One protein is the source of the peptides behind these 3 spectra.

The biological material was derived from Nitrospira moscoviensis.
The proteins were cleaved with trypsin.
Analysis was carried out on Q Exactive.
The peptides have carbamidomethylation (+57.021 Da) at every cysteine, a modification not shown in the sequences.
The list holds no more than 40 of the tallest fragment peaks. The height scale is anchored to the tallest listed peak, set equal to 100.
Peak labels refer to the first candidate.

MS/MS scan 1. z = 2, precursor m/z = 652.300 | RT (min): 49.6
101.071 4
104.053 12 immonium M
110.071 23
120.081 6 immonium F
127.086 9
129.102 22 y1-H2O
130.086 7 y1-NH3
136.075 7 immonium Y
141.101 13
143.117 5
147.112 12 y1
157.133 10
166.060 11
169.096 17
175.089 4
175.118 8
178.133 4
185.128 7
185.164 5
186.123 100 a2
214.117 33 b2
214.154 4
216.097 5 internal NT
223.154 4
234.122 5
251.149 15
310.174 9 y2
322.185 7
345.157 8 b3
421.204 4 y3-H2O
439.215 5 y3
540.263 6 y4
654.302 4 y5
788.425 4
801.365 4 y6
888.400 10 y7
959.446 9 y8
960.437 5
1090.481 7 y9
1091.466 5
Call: NVMASFNTEYK
Estimated confidence: 99%

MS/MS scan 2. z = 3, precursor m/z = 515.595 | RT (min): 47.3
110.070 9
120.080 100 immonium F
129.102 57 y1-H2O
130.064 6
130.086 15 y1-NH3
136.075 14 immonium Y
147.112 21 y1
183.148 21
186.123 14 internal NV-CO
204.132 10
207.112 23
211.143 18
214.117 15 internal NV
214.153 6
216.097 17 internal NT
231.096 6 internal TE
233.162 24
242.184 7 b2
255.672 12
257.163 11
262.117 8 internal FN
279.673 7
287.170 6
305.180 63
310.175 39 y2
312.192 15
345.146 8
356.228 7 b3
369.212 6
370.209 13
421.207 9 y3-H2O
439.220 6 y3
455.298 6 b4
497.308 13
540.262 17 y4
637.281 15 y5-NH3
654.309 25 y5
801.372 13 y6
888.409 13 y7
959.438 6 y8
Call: IKNVMASFNTEYK
Estimated confidence: 99%

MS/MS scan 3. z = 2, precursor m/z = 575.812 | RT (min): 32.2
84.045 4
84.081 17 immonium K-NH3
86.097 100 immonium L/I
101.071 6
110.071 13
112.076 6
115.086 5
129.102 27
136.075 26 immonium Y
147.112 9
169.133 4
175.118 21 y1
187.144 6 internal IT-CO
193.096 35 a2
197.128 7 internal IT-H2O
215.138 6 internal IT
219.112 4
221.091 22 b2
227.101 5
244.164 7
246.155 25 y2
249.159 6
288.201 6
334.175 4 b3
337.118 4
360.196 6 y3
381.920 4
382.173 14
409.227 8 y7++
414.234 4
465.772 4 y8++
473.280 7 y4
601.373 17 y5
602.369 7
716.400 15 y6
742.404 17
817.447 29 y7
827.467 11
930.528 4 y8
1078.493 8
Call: GYITDKLNAR
Estimated confidence: 99%

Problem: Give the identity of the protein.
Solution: Putative peptidase (tldD, A0A0K2GAC9).

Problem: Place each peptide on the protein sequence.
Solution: IKNVMASFNTEYK (168-180), NVMASFNTEYK (170-180), GYITDKLNAR (343-352).

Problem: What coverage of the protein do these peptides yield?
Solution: Together they cover 23 out of 494 residues (5%).